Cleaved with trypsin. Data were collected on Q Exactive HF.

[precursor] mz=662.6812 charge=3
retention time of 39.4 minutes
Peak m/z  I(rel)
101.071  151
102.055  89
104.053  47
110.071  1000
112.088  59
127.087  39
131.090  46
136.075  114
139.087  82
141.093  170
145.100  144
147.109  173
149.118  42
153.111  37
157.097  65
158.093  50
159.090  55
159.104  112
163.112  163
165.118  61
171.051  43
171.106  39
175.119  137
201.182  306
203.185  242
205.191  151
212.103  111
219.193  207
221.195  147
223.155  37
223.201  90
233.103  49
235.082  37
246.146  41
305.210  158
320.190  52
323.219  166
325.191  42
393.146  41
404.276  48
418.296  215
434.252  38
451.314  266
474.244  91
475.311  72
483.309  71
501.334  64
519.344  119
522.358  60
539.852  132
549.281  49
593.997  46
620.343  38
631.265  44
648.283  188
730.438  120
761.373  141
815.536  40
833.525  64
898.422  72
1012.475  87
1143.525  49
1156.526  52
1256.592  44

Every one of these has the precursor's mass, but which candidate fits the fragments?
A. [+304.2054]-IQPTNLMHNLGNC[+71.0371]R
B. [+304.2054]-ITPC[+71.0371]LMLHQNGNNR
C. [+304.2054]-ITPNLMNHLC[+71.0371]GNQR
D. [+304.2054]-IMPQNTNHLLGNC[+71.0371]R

The answer is [+304.2054]-ITPNLMNHLC[+71.0371]GNQR, option C.

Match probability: 90%
Ion assignments: 101.07 (imm. Q), 104.05 (imm. M), 110.07 (imm. H), 112.09 (imm. R-NH3), 158.09 (y1-NH3), 175.12 (y1), 305.21 (intact tag), 418.30 (b1), 474.24 (y4), 501.33 (b2-H2O), 519.34 (b2), 631.27 (y5-NH3), 648.28 (y5), 730.44 (b4), 761.37 (y6), 898.42 (y7), 1012.48 (y8), 1143.53 (y9), 1256.59 (y10)